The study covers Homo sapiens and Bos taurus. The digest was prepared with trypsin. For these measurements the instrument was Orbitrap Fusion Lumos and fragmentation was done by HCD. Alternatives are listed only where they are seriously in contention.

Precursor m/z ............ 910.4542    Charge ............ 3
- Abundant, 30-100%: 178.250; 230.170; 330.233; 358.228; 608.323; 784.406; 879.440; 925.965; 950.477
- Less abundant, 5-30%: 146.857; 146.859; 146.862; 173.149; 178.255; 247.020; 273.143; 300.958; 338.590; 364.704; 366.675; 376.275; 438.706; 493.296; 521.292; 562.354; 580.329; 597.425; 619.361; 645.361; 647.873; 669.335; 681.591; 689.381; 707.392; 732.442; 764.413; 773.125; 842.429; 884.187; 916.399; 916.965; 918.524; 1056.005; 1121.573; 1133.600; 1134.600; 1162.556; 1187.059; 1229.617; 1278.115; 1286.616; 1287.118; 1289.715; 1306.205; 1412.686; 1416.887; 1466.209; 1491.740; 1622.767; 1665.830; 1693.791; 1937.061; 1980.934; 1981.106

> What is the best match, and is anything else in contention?
[+229.1629]-QYSVGDAPDYDRSQWLNEK[+229.1629], near certain

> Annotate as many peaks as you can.
b6 879.440
whole tag 230.170
b1 358.228
y13(2+) 925.965
y10(2+) 784.406
b3 608.323
b7 950.477
a1 330.233
y3 619.361
b2 521.292
y5 918.524
b9 1162.556
y8(2+) 645.361
y1 376.275
b4 707.392
y4 732.442
y8 1289.715
b4-H2O 689.381
a2 493.296
b16(2+) 1056.005
b5 764.413
a3 580.329
y13-H2O(2+) 916.965

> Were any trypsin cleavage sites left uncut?
1, C-terminal to R12.

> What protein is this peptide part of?
Glutathione S-transferase Mu 1 (GSTM1, Q9N0V4, Bos taurus), residues 32 to 50 (not unique: other genes encoding it, 1).

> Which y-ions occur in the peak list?
y1, y3, y4, y5, y8, y10 and y13.